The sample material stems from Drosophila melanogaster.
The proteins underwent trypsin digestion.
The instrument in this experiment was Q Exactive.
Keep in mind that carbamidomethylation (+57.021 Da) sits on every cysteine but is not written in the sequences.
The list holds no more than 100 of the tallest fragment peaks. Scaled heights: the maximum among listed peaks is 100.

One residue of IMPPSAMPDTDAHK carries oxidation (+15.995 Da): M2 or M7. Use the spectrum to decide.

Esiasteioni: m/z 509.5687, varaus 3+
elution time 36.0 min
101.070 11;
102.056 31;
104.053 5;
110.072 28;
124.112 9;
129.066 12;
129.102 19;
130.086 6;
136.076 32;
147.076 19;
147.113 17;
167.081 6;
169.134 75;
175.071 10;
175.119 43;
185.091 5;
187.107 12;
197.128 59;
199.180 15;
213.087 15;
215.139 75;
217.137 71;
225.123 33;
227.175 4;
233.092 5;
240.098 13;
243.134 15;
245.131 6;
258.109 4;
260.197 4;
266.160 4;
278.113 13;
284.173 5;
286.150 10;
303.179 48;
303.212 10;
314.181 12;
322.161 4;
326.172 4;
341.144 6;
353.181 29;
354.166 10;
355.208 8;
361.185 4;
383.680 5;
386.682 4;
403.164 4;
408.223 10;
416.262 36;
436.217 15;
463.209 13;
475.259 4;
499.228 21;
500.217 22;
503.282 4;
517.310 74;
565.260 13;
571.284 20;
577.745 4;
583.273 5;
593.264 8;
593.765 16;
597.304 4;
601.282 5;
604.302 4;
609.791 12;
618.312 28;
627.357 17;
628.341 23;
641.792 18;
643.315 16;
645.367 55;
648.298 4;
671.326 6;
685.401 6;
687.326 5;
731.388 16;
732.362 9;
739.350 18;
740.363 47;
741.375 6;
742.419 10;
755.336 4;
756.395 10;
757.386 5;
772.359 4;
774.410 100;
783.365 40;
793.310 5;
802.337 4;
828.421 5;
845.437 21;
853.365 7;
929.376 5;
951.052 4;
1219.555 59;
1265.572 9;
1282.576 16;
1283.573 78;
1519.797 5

The observation of y11²⁺ at 593.264, y12²⁺ at 641.792 and y12 at 1282.576 is consistent with M7 and inconsistent with M2. IMPPSAM[+15.9949]PDTDAHK, modified at M7.

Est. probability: 0.99
Peak assignments:
- a2, 217.14
- y7, 783.37
- imm(H), 110.07
- y5, 571.28
- y1-H2O, 129.10
- y12²⁺, 641.79
- y1, 147.11
- y12, 1282.58
- y12-CH4SO²⁺, 609.79
- y5²⁺, 286.15
- y3, 355.21
- y11²⁺, 593.26
- b2, 245.13
- y1-NH3, 130.09
- y2, 284.17
- imm(M), 104.05
- b6, 597.30
- y2-H2O, 266.16
Likely also present: ELEQTIQR, charge 2, m/z 508.77; its peaks: y1 175.12, b2 243.13, y2 303.18, y3 416.26, y4 517.31, b5 601.28, y5 645.37, y6 774.41